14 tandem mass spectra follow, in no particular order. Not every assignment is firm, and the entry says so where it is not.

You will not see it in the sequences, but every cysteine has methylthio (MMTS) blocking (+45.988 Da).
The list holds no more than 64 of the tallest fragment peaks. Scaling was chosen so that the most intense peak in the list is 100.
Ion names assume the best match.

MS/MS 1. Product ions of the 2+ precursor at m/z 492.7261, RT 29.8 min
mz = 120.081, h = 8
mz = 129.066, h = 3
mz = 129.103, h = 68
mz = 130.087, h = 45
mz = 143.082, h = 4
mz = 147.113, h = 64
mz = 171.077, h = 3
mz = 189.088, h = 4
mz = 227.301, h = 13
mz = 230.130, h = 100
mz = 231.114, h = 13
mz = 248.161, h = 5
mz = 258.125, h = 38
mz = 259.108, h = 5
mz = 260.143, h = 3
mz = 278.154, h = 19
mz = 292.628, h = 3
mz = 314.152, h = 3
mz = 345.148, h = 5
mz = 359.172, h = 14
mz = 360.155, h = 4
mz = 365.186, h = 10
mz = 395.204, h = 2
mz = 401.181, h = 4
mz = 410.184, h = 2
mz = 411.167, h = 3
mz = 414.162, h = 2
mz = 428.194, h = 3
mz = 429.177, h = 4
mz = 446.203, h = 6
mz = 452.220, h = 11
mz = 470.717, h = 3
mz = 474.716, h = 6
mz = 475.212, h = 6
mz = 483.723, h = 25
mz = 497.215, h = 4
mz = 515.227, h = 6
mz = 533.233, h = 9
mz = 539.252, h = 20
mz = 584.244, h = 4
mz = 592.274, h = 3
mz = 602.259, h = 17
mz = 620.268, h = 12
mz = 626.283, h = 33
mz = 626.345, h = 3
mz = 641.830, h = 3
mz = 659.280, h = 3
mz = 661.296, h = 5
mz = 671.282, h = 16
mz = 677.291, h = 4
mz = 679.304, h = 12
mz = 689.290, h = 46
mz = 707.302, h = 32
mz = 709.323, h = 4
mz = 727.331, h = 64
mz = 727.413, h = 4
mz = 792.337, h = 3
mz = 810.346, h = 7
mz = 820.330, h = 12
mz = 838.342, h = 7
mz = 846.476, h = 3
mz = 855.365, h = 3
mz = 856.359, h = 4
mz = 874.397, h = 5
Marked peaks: no ion series assigned
What it could be: none found
Measured neutral mass: 983.438 Da

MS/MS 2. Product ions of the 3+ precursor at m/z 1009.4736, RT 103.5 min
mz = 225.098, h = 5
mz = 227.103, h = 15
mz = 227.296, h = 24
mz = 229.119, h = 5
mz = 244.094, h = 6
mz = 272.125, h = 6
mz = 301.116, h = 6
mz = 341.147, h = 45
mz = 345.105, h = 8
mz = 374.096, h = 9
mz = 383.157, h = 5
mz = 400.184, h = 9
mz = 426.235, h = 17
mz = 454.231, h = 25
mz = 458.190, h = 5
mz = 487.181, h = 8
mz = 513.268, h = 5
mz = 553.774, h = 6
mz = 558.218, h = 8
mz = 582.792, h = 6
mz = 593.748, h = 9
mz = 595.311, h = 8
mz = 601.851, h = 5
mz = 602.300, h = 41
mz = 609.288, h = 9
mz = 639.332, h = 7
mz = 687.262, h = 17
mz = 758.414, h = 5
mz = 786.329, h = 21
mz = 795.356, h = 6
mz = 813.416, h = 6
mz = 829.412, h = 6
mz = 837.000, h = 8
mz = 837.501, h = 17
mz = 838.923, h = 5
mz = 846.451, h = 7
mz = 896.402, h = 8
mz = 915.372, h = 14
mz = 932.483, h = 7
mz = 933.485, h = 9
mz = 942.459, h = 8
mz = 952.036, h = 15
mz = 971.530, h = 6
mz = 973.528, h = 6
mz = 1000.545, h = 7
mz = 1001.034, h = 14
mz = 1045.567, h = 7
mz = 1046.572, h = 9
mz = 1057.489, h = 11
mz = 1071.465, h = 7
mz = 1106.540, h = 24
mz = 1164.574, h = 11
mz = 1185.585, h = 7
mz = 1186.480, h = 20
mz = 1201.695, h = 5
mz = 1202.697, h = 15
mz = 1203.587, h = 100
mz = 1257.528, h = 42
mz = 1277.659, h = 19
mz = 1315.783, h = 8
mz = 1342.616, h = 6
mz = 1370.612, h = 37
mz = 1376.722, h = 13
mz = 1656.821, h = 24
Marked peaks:
609.288 y5
795.356 y7
896.402 y8
1106.540 y10
553.774 y10^2+
1203.587 y11
602.300 y11^2+
1656.821 y15
225.098 b2
374.096 b3
487.181 b4
244.094 b4^2+
558.218 b5
687.262 b6
786.329 b7
915.372 b8
458.190 b8^2+
1071.465 b9
1186.480 b10
593.748 b10^2+
1257.528 b11
1370.612 b12
1185.585 y11-H2O
1342.616 a12
227.103 internal-PE
229.119 internal-EV
272.125 internal-K(+27.99)D
341.147 internal-PEN
454.231 internal-IPEN
595.311 internal-PPLTAD
What it could be:
1. SHCIAEVEK(+27.99)DAIPENLPPLTADFAEDK (prob. 0.90)
Chemical formula: C131H204N32O46S2; Mass error: -2.0 ppm; Taxon: Bos taurus; Measured neutral mass: 3025.399 Da

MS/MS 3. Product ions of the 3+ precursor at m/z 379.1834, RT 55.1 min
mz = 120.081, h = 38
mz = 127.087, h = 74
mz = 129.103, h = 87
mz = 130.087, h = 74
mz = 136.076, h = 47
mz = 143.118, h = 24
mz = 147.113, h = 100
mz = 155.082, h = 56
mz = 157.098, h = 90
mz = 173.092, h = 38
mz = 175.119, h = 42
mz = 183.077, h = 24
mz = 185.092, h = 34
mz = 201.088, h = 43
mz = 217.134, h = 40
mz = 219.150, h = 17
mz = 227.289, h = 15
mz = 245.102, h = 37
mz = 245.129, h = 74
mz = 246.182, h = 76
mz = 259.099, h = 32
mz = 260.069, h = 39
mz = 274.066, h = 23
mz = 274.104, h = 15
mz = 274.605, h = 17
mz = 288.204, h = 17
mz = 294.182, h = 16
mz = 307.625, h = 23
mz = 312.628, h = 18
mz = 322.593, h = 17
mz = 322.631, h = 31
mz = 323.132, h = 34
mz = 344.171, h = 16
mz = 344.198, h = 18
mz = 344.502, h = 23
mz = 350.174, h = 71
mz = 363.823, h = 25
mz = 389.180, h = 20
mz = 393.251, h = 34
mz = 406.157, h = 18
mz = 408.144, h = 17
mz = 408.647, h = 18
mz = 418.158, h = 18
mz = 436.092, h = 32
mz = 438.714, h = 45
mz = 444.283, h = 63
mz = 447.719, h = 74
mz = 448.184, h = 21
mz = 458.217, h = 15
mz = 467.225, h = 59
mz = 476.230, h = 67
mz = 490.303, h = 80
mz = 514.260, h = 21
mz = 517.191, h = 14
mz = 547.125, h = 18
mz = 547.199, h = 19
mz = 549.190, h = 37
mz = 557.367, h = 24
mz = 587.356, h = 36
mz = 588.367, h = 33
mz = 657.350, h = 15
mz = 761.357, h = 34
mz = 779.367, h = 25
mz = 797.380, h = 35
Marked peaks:
147.113 y1
246.182 y2
393.251 y3
490.303 y4
587.356 y5
294.182 y5^2+
797.380 y7
447.719 y8^2+
476.230 y9^2+
350.174 y10^3+
185.092 b2
549.190 b6
129.103 y1-H2O
130.087 y1-NH3
779.367 y7-H2O
438.714 y8-H2O^2+
467.225 y9-H2O^2+
157.098 a2
344.198 internal-PFV
120.081 F immonium
What it could be:
1. SPGPGEPPFVK + an aluminium ion in place of three protons (+23.958 Da) (site open) (prob. 0.90)
Measured neutral mass: 1134.528 Da

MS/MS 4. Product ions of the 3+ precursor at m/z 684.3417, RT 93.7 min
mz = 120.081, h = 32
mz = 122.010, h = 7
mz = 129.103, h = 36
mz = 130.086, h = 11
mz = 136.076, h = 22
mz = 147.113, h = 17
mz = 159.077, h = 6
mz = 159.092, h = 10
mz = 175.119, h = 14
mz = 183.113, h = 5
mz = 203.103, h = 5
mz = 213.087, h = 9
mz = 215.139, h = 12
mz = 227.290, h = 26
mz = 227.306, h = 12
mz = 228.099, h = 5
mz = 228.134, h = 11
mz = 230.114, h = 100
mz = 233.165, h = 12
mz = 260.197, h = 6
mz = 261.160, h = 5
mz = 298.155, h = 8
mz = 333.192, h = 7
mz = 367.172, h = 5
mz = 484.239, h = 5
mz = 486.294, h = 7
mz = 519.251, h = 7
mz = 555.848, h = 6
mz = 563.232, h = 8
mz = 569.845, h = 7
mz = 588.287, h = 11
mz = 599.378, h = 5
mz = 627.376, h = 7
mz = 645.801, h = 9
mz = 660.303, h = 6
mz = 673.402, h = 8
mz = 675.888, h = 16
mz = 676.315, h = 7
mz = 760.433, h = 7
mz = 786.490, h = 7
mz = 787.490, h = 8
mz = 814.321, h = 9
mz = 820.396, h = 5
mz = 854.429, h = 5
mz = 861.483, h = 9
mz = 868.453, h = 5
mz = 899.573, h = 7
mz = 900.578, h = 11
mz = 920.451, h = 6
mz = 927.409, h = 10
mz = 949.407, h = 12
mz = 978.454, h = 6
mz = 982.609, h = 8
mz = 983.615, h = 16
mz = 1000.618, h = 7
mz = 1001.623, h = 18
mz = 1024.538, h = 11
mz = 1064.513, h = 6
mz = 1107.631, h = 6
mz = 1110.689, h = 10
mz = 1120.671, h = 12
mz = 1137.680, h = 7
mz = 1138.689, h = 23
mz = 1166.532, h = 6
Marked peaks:
175.119 y1
760.433 y7
861.483 y8
1024.538 y9
814.321 b9
927.409 b10
122.010 a1
136.076 Y immonium
What it could be:
1. CPPGGGEGLIVYTTSLQGVR picked at isotope +1 (prob. 0.90)
Chemical formula: C88H144N24O28S2; Measured neutral mass: 2050.003 Da (M+1 peak)

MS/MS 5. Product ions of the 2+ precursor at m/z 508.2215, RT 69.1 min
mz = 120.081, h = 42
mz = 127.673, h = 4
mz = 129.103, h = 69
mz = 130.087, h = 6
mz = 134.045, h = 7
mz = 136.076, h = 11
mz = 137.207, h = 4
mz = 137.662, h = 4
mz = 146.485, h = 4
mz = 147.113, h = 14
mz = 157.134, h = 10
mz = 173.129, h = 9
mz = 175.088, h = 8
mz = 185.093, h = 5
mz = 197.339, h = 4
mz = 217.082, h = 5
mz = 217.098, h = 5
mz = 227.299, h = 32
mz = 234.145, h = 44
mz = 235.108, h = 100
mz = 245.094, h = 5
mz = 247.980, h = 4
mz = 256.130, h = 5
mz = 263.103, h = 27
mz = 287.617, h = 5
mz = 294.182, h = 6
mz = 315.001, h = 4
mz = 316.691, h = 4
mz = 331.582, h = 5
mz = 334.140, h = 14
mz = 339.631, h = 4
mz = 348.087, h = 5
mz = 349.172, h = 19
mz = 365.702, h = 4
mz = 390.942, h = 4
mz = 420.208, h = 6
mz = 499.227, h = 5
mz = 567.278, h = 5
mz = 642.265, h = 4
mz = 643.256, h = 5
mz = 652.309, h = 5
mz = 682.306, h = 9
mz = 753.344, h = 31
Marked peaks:
147.113 y1
234.145 y2
349.172 y3
420.208 y4
567.278 y5
682.306 y6
753.344 y7
263.103 b2
334.140 b3
129.103 y1-H2O
130.087 y1-NH3
245.094 b2-H2O
235.108 a2
120.081 F immonium
What it could be:
1. DFADFAN(+0.98)SK (prob. 0.99)
Chemical formula: C45H62N10O17; Mass error: -1.0 ppm; Taxon: Arabidopsis thaliana; Measured neutral mass: 1014.428 Da

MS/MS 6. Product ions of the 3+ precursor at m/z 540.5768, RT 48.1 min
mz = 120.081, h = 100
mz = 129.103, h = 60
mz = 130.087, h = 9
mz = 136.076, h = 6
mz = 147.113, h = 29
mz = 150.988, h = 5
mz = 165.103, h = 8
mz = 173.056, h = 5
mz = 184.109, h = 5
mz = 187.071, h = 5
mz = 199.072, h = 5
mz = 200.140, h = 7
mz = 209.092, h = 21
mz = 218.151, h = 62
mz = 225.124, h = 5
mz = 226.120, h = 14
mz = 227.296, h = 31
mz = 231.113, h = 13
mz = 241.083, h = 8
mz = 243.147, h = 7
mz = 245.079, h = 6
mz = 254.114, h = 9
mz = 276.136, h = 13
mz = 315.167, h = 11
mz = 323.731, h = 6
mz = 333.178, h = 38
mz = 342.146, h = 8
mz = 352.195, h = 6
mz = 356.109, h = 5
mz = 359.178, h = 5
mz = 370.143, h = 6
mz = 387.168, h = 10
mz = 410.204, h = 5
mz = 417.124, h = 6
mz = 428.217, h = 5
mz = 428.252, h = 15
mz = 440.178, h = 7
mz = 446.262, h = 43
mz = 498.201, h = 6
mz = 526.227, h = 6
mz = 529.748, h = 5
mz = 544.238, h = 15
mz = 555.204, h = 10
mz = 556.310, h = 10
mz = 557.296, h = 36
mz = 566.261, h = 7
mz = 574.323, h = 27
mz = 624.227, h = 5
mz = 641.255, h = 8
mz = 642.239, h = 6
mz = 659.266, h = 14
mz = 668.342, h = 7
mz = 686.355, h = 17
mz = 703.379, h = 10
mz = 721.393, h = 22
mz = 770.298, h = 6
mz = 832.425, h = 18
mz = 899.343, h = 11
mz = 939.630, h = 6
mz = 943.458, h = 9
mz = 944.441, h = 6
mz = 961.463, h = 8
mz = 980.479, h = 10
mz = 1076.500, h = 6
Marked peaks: no ion series assigned
What it could be: unassigned
Measured neutral mass: 1618.709 Da

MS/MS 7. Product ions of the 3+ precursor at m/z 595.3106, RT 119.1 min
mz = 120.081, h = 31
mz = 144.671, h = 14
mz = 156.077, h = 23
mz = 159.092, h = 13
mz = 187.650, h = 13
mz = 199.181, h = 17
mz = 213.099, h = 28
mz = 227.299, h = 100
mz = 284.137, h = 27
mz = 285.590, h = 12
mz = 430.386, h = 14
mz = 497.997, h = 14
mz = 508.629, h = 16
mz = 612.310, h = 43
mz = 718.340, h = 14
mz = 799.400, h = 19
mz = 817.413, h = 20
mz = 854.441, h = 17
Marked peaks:
156.077 y1
213.099 y2
284.137 y3
612.310 y6
854.441 y8
817.413 b8
799.400 b8-H2O
199.181 a2
120.081 F immonium
What it could be:
1. LLDPGSSFLELSQLAGH (prob. 0.90)
Chemical formula: C80H126N20O26; Mass error: -2.9 ppm; Taxon: Arabidopsis thaliana; Measured neutral mass: 1782.910 Da

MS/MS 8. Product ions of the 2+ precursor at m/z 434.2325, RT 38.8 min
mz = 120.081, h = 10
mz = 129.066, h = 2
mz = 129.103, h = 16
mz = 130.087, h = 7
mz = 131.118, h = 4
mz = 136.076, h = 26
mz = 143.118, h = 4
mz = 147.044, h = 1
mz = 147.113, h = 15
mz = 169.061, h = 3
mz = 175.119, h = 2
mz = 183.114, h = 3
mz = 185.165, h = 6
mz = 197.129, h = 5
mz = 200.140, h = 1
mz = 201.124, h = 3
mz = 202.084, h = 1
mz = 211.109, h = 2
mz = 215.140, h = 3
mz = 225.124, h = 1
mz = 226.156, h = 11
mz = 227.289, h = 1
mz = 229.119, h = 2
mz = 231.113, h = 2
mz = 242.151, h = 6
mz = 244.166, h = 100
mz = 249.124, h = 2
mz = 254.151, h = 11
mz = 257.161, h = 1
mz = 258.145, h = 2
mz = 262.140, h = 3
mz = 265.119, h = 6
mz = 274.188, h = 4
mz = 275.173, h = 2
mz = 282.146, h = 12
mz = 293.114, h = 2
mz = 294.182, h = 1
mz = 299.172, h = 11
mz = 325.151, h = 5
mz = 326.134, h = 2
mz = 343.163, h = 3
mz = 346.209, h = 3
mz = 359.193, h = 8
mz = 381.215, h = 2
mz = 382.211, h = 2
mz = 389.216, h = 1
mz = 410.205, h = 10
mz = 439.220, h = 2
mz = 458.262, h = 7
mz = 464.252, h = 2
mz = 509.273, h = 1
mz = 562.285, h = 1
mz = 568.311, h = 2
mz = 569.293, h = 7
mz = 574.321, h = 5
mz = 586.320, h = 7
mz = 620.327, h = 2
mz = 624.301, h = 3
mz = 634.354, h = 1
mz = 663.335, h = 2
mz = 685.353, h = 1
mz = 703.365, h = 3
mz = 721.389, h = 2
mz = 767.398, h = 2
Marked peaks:
147.113 y1
244.166 y2
359.193 y3
458.262 y4
586.320 y5
169.061 b2
282.146 b3
410.205 b4
509.273 b5
624.301 b6
129.103 y1-H2O
130.087 y1-NH3
226.156 y2-H2O
568.311 y5-H2O
569.293 y5-NH3
254.151 a3
382.211 a4
242.151 internal-LQ
299.172 internal-GLQ
343.163 internal-QVD
What it could be:
1. (-18.01)-EGLQVDPK (prob. 0.70)
2. other (prob. 0.30)
Measured neutral mass: 866.450 Da

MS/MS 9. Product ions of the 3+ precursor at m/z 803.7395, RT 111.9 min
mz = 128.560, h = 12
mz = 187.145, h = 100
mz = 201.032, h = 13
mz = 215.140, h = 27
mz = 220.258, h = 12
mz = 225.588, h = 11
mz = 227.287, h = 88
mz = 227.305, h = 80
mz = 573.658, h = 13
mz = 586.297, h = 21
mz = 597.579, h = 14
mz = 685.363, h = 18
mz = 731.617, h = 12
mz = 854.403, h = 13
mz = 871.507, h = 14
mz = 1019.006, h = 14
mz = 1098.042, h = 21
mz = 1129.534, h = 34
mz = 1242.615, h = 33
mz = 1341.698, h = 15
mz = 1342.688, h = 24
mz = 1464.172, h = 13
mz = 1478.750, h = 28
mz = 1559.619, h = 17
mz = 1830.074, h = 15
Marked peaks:
586.297 y6
685.363 y7
1129.534 y10
1242.615 y11
1341.698 y12
1478.750 y13
1019.006 y19^2+
1098.042 y21^2+
215.140 b2
854.403 b16-NH3^2+
187.145 a2
What it could be:
1. TLGTSN(+0.98)GSLVHVIWEEVGPDAAR (prob. 0.90)
Chemical formula: C105H165N29O36; Mass error: -0.2 ppm; Measured neutral mass: 2408.197 Da

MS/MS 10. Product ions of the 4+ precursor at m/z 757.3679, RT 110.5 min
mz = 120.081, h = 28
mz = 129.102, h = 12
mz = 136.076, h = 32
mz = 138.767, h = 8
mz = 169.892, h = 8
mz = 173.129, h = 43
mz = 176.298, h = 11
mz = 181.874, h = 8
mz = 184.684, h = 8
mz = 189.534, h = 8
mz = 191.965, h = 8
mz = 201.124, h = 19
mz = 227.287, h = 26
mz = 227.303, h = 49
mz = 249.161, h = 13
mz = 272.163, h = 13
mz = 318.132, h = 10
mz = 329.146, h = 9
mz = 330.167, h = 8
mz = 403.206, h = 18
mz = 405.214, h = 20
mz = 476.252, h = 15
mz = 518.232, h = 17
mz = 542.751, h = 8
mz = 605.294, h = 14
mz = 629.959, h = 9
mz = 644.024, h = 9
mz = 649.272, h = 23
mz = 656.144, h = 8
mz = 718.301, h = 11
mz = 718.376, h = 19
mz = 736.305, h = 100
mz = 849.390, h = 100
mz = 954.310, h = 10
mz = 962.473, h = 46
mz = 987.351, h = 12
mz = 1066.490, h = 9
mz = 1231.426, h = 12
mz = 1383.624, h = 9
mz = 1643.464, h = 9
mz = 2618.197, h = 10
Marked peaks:
403.206 y3
518.232 y4
649.272 y5
736.305 y6
849.390 y7
962.473 y8
405.214 b3
476.252 b4
605.294 b5
718.376 b6
718.301 y6-H2O
249.161 a2
173.129 internal-LS-CO
201.124 internal-LS
318.132 internal-SET
329.146 internal-QAE
330.167 internal-ELS
136.076 Y immonium
What it could be:
1. LYQAELSQMQTQISETNVILSMDNNR (prob. 0.90)
Chemical formula: C126H208N36O46S2; Mass error: -2.0 ppm; Taxon: Homo sapiens; Measured neutral mass: 3025.442 Da

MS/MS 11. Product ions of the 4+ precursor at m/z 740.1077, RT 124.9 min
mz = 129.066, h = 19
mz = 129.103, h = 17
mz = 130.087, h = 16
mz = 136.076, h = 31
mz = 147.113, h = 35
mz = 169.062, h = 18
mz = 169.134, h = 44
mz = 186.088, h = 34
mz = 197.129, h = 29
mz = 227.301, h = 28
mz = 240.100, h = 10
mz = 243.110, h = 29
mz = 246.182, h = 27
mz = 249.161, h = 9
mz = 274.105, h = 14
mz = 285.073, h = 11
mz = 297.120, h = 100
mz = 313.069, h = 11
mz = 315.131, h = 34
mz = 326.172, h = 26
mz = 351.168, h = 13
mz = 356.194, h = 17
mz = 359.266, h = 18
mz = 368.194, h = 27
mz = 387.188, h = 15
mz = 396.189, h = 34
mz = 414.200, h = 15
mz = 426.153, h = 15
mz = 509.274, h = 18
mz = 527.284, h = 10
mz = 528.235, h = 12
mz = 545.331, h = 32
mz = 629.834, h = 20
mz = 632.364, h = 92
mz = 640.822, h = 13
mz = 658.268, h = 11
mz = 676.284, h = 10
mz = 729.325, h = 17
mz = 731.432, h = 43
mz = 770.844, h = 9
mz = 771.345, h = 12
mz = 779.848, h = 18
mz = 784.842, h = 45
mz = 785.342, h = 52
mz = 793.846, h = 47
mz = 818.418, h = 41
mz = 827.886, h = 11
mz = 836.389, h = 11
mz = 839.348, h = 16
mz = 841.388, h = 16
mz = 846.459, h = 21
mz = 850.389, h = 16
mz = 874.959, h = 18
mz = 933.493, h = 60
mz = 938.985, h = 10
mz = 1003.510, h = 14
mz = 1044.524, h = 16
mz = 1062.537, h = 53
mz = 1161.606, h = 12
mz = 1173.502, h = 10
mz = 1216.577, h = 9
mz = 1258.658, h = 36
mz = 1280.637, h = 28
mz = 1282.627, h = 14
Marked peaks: no ion series assigned
What it could be: no reliable match
Measured neutral mass: 2956.402 Da

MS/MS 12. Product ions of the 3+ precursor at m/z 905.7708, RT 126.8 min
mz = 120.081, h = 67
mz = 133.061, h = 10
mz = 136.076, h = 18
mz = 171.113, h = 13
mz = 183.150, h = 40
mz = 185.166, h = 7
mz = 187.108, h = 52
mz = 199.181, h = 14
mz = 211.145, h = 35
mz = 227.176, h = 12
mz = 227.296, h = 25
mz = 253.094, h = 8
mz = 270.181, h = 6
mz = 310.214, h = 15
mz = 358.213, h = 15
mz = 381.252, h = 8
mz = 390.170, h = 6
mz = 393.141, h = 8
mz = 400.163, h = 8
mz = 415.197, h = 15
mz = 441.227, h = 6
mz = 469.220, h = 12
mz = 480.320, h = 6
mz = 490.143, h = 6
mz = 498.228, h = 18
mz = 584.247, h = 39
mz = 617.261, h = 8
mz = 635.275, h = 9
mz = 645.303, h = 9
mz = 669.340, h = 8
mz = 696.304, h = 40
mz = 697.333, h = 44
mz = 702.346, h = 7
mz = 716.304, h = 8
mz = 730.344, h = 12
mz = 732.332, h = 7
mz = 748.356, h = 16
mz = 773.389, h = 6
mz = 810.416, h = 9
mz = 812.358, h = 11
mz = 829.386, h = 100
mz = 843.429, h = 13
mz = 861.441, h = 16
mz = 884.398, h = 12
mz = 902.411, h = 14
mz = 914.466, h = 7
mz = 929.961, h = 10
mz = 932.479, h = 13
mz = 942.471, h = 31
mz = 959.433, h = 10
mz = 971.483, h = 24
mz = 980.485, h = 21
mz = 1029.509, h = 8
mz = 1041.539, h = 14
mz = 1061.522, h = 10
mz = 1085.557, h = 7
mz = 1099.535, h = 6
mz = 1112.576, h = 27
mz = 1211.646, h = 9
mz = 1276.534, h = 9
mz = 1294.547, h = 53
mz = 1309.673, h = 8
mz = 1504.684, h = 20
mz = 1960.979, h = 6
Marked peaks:
133.061 y1
498.228 y4
645.303 y5
732.332 y6
829.386 y7
415.197 y7^2+
942.471 y8
1041.539 y9
1112.576 y10
1211.646 y11
227.176 b2
902.411 b9
959.433 b10
1294.547 b13
1504.684 b15
812.358 y7-NH3
884.398 b9-H2O
1276.534 b13-H2O
199.181 a2
171.113 internal-VA
183.150 internal-PL-CO
187.108 internal-SV
211.145 internal-PL
253.094 internal-HD
270.181 internal-VAV
310.214 internal-PLV
381.252 internal-PLVA
393.141 internal-GYGD
400.163 internal-FHD
469.220 internal-PSFH
480.320 internal-PLVAV
584.247 internal-PSFHD
697.333 internal-PSFHDI
120.081 F immonium
136.076 Y immonium
What it could be:
1. LLSDDGDSVGYGDPLVAVLPSFHDIN (prob. 0.90)
Chemical formula: C121H183N29O42; Mass error: -6.2 ppm; Measured neutral mass: 2714.291 Da

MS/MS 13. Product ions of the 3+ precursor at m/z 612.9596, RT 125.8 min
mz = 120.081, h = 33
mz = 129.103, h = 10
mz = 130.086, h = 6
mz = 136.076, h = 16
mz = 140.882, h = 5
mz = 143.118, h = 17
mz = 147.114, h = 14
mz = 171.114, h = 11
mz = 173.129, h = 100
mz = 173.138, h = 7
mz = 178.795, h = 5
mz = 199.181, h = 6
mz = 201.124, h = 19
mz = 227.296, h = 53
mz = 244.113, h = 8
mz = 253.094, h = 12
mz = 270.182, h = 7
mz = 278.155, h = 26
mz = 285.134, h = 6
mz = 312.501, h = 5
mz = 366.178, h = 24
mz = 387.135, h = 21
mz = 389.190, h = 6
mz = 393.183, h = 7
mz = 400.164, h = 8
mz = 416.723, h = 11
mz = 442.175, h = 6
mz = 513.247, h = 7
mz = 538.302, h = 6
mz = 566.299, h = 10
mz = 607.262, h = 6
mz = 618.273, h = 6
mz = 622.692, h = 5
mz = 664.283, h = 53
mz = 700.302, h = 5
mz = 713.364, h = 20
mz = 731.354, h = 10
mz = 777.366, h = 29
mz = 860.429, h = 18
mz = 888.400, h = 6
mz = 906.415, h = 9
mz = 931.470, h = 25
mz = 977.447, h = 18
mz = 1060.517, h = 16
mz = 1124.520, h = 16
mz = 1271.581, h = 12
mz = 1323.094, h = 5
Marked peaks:
147.114 y1
278.155 y2
393.183 y3
607.262 y5
664.283 y6
777.366 y7
389.190 y7^2+
906.415 y8
977.447 y9
1124.520 y10
1271.581 y11
201.124 b2
566.299 b5
713.364 b6
860.429 b7
931.470 b8
1060.517 b9
129.103 y1-H2O
130.086 y1-NH3
888.400 y8-H2O
173.129 a2
538.302 a5
143.118 internal-LG-CO
171.114 internal-LG
253.094 internal-DH
285.134 internal-HF
366.178 internal-LDH
387.135 internal-GT(-18.01)MD
400.164 internal-DHF
513.247 internal-LDHF
120.081 F immonium
What it could be:
1. SLLDHFFAELGT(-18.01)MDMK (prob. 0.85)
2. other (prob. 0.15)
Chemical formula: C83H125N19O24S2; Mass error: -0.9 ppm; Measured neutral mass: 1835.857 Da

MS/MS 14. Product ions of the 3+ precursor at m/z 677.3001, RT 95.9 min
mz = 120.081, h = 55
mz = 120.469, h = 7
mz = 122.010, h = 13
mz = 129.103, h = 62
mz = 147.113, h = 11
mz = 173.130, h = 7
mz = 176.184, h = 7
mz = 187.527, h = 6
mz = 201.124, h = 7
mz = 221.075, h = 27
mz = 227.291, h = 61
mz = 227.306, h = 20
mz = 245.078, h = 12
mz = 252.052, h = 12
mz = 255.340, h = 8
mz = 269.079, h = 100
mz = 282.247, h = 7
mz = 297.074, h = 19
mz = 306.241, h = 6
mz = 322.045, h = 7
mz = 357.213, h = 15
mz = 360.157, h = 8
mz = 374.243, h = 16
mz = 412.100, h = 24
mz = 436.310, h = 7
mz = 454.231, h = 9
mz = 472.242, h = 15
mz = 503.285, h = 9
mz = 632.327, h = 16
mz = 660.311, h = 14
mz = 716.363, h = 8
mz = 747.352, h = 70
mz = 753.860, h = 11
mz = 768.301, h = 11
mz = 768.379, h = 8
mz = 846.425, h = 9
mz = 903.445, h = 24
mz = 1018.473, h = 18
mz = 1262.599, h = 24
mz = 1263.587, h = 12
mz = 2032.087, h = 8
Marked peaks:
147.113 y1
374.243 y3
503.285 y4
632.327 y5
747.352 y6
846.425 y7
903.445 y8
1018.473 y9
1262.599 y11
297.074 b2
412.100 b3
768.301 b6
129.103 y1-H2O
357.213 y3-NH3
122.010 a1
269.079 a2
245.078 internal-DE
360.157 internal-DPF
472.242 internal-DIKD
120.081 F immonium
What it could be:
1. CFDIKDPFDGVDEENLK (prob. 0.99)
Chemical formula: C88H132N20O31S2; Mass error: -1.2 ppm; Measured neutral mass: 2028.878 Da

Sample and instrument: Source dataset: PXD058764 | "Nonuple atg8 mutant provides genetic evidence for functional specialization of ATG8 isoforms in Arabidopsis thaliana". The sample was prepared from Arabidopsis thaliana. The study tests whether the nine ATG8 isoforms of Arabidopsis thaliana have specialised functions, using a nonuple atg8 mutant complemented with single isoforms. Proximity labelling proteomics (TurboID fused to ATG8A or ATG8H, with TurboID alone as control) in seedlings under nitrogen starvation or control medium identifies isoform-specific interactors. Seedlings in ½ MS or nitrogen-free ½ MS overnight, 50 µM biotin 1 h; streptavidin pull-down, on-bead trypsin digestion; nanoLC C18 120 min gradient, Orbitrap Exploris 480 DDA with FAIMS (CV −45/−60/−75 V). The sample: strain: Col-0; material: seedlings, 7-day-old; extract: streptavidin pull-down of biotinylated proteins, on-bead trypsin digest. Digestion protease: trypsin. Measured on Orbitrap Exploris 480 (HCD).